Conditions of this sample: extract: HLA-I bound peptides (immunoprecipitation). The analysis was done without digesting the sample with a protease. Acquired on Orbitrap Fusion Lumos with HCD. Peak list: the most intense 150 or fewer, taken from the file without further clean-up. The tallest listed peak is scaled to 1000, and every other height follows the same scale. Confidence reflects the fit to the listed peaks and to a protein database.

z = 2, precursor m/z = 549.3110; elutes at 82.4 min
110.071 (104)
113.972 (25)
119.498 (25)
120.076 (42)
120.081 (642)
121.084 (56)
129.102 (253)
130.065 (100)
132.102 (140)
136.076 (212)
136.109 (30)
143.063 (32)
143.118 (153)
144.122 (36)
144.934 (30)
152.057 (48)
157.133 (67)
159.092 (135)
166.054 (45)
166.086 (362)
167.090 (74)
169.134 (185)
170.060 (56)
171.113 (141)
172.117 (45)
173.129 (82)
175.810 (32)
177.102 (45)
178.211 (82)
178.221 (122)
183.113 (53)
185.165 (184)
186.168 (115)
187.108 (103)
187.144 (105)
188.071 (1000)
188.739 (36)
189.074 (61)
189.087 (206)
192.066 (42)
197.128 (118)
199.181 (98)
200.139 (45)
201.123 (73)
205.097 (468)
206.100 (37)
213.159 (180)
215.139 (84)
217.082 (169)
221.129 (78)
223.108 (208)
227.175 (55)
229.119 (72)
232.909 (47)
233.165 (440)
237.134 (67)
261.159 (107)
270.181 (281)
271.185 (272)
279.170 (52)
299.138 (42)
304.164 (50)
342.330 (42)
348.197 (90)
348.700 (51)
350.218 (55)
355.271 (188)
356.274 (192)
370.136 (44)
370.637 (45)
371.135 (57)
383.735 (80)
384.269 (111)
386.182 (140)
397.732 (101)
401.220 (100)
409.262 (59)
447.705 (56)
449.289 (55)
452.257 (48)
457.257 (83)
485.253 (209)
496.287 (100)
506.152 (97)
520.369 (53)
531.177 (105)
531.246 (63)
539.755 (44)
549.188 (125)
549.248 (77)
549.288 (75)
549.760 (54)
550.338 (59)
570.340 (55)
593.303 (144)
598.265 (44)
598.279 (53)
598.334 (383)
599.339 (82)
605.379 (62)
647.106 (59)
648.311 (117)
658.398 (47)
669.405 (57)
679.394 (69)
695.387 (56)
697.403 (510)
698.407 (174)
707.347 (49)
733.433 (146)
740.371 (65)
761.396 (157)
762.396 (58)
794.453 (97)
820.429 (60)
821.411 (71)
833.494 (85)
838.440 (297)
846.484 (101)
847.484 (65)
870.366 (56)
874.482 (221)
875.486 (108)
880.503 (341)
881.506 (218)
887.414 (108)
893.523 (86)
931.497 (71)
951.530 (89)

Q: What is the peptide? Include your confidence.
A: FTHVLVPVW - 99%

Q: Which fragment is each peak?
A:
120.081	F immonium
697.403	b6
205.097	y1
598.334	b5
485.253	b4
698.407	b6 isotope
386.182	b3
159.092	W immonium
110.071	H immonium
397.732	b7 2+
401.220	y3
794.453	b7
893.523	b8
457.257	a4
599.339	b5 isotope
221.129	a2
679.394	b6-H2O
669.405	a6
121.084	F immonium isotope
350.218	int HVL
449.289	int HVLV
570.340	a5
304.164	y2
206.100	y1 isotope
Probably mixed in: FLDNLHINL (2+), giving y1 132.102, b2 261.159, y4 496.287, b6 740.371, y7 838.440, y8 951.530